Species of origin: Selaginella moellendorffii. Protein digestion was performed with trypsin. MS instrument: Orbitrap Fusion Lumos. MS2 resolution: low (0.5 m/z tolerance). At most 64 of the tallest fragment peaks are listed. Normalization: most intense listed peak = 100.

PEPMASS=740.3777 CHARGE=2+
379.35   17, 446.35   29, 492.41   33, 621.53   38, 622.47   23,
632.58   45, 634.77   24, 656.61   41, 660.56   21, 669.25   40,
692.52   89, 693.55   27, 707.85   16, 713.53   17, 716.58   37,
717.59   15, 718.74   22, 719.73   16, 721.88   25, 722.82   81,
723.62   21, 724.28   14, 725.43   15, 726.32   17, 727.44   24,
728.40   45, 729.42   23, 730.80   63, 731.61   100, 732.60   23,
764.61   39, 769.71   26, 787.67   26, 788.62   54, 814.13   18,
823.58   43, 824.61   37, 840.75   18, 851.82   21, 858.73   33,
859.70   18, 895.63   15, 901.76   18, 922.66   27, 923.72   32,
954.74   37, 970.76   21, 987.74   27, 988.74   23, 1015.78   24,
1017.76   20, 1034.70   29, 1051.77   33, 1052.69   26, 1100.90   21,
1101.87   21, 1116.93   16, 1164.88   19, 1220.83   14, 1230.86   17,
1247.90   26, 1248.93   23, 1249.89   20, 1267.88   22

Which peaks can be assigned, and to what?
446.35	y3
660.56	y5
788.62	y6
901.76	y7
1015.78	y8
1116.93	y9
632.58	y10²⁺
692.52	b6
1034.70	b9
1220.83	b10
731.61	precursor-H2O²⁺
693.55	b6 13C

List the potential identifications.
DTFTNLQDVWLK (prob. 99%)

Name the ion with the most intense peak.
The annotation at m/z 731.61 is precursor-H2O²⁺, which stands for the whole peptide after loss of water.

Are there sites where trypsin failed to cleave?
The peptide contains none.